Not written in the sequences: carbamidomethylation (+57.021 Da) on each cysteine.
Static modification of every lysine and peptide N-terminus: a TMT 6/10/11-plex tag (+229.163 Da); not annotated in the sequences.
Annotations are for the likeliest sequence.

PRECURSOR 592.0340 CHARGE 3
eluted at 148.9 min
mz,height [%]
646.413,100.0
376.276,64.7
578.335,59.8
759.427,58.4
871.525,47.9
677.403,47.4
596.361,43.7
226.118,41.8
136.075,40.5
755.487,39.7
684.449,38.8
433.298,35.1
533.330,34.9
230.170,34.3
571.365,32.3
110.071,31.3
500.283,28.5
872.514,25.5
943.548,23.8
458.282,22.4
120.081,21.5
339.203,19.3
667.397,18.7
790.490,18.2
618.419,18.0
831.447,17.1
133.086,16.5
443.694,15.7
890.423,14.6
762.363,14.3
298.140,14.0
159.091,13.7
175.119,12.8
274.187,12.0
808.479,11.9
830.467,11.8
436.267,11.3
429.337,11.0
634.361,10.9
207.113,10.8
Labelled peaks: 376.276 [y1 +K] | 578.335 [y3 +SD] | 677.403 [y4 +V] | 339.203 [y4²⁺] | 790.490 [y5 +L] | 533.330 [b3 +FVG] | 646.413 [b4 +I] | 871.525 [b6 +PQ] | 618.419 [a4] | 120.081 [imm(F)] | 230.170 [tag ion]
Putative peptide: FVGIPQLLVSDK, probability 99%
Precursor mass error: -0.2 ppm | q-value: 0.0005 | From protein: Cordon-bleu ubiquitin-like domain-containing protein (COBLL1, A0ABI7ZK83) | Protein positions: 1160-1171 | Order taken from the database: F1-G3, P5-Q6, S10-D11

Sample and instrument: This sample is of Felis catus origin. The sample: material: kidney medulla. The proteins underwent trypsin digestion. MS instrument: Orbitrap Fusion Lumos.